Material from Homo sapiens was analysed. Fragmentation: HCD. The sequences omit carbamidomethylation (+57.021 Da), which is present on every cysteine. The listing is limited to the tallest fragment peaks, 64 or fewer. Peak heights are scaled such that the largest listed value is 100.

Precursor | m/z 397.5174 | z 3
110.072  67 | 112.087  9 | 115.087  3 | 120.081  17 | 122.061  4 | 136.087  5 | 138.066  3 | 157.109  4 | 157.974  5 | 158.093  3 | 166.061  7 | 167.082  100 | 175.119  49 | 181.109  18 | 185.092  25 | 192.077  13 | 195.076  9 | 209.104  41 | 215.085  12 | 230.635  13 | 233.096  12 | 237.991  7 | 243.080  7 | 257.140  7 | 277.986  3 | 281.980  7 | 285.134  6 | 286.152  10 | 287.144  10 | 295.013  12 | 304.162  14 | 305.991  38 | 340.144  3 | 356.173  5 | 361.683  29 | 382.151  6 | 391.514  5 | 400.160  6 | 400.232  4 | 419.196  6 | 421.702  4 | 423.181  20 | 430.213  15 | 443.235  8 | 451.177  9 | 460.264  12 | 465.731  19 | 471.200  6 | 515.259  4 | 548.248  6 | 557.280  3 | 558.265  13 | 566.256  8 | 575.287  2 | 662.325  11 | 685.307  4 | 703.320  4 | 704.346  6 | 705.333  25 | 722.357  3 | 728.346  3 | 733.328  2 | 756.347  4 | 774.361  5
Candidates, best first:
#1 EMAHFDRER, 99%
Elemental formula: C49H75N17O16S | Explained intensity: 58% | Backbone bonds with an ion: 7 of 8 | From protein: Catalase (CAT, P04040) | Organism: Homo sapiens | Precursor neutral mass: 1189.530 Da
Ion assignments: immonium H 110.072, immonium R-NH3 112.087, immonium F 120.081, y_1-H2O 157.109, y_1-NH3 158.093, y_1 175.119, internal AH-CO 181.109, internal AH 209.104, y_3^2 230.635, a_2 233.096, b_2-H2O 243.080, internal HF-CO 257.140, internal HF 285.134, y_2-H2O 286.152, y_6^3 287.144, y_2 304.162, internal MAH 340.144, internal AHF 356.173, y_5^2 361.683, prec-H2O^3 391.514, internal HFD 400.160, y_6-NH3^2 421.702, y_6^2 430.213, y_3-NH3 443.235, b_4-H2O 451.177, y_3 460.264, y_7^2 465.731, internal AHFD 471.200, internal FDRE 548.248, y_4-H2O 557.280, y_4-NH3 558.265, y_4 575.287, y_5-H2O 704.346, y_5-NH3 705.333, y_5 722.357